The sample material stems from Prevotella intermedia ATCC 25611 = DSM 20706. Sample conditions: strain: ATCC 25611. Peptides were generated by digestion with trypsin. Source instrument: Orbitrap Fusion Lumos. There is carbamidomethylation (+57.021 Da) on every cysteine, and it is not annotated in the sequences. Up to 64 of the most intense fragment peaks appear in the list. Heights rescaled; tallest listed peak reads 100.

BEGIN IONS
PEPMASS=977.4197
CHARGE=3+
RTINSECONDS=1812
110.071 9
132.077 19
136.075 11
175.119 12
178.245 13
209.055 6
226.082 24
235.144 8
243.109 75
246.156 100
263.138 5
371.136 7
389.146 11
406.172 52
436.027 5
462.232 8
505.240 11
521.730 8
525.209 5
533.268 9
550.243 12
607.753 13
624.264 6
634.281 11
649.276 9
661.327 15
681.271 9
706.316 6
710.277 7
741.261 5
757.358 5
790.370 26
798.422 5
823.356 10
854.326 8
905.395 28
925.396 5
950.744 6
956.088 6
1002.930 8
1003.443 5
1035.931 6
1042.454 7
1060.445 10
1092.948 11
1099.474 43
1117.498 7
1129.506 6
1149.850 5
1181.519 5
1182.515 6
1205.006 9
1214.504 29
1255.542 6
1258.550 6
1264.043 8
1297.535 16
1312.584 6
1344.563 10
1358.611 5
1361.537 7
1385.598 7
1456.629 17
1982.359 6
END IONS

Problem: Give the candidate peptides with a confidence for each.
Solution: NQYVEIDHEEGAAIM(ox)N(deam)GHDEQATDAR
How sure: high, 99%

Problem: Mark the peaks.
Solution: immonium H (110.07), immonium Y (136.08), y1 (175.12), b2-NH3 (226.08), internal-YV-CO (235.14), b2 (243.11), y2 (246.16), internal-YV (263.14), b3-NH3 (389.15), b3 (406.17), y4 (462.23), b4 (505.24), y9 2+ (521.73), y5 (533.27), y10 2+ (550.24), y11 2+ (607.75), b5 (634.28), b11-NH3 2+ (649.28), y6 (661.33), y12 2+ (681.27), y7 (790.37), y8 (905.40), prec-CH4SO 3+ (956.09), y9 (1042.45), y10 (1099.47), y22-NH3 2+ (1205.01), y11 (1214.50), b11-NH3 (1297.54), y24-CH4SO 2+ (1312.58), y24 2+ (1344.56), y12 (1361.54), b12 (1385.60), b13 (1456.63)